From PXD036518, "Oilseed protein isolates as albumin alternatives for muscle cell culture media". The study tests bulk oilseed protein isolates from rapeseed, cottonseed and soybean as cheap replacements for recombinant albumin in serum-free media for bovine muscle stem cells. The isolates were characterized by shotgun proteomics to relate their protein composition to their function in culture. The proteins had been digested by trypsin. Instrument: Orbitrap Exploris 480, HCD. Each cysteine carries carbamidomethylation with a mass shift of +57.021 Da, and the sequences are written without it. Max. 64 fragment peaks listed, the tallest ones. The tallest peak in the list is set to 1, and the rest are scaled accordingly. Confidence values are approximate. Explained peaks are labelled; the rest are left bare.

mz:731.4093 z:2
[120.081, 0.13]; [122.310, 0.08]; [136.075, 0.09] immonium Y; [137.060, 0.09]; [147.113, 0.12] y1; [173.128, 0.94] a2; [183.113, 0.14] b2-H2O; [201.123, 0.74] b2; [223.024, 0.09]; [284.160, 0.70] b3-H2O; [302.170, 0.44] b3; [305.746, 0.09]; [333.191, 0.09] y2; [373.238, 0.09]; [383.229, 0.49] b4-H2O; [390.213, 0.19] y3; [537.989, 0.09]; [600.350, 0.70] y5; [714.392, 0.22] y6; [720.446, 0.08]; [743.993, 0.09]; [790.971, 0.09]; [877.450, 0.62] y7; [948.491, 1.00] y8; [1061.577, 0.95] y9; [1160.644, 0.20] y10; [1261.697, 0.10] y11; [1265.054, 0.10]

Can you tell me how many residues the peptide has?
13 residues in total.

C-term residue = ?
Lysine [K].

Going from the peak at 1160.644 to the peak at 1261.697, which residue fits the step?
The difference is 101.053, which corresponds to threonine (T), residue mass 101.048.

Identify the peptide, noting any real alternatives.
SLTVLAYNPLGWK (99%)

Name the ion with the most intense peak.
The peak at m/z 948.491 belongs to y8, i.e. the last 8 residues (AYNPLGWK), charge 1+.

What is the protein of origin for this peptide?
Alpha-mannosidase (HID58_008604, A0ABQ8DQ50, Brassica napus), residues 507 to 519 (shared; other genes: 2).

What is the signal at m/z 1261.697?
The ion observed at m/z 1261.697 is y11. It represents the last 11 residues (TVLAYNPLGWK), charge 1+.

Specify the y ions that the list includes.
y1, y2, y3, y5, y6, y7, y8, y9, y10 and y11.